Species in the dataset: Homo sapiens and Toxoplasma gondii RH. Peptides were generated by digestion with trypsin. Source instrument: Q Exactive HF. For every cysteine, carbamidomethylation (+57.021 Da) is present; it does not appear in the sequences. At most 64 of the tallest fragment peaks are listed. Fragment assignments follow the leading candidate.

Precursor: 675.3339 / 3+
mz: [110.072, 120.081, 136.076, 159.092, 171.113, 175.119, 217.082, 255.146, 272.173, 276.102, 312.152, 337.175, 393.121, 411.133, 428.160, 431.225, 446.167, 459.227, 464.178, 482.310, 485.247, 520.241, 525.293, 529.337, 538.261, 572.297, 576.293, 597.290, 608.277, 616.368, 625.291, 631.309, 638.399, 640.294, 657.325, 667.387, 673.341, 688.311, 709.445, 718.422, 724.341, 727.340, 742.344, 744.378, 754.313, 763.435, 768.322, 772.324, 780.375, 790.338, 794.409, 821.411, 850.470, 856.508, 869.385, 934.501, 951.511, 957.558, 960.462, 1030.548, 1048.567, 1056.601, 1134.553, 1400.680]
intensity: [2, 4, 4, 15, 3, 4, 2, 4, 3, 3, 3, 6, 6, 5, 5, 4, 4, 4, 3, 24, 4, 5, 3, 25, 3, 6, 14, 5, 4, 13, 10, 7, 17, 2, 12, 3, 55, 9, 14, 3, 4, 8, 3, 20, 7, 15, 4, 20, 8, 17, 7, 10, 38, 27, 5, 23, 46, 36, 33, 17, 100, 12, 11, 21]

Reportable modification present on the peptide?
Yes, list oxidation on M1.

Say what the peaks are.
529.337,y5
616.368,y6
763.435,y7
850.470,y8
951.511,y9
1048.567,y10
276.102,b2
464.178,b4
790.338,b8
934.501,y9-NH3
1030.548,y10-H2O
446.167,b4-H2O
625.291,b7-CH4SO
772.324,b8-H2O
520.241,internal PTSFS
120.081,Imm-F
159.092,Imm-W

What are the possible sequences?
M[Oxidation]QTSPAGTWPTSFSPALTK
Chance of being right: 0.99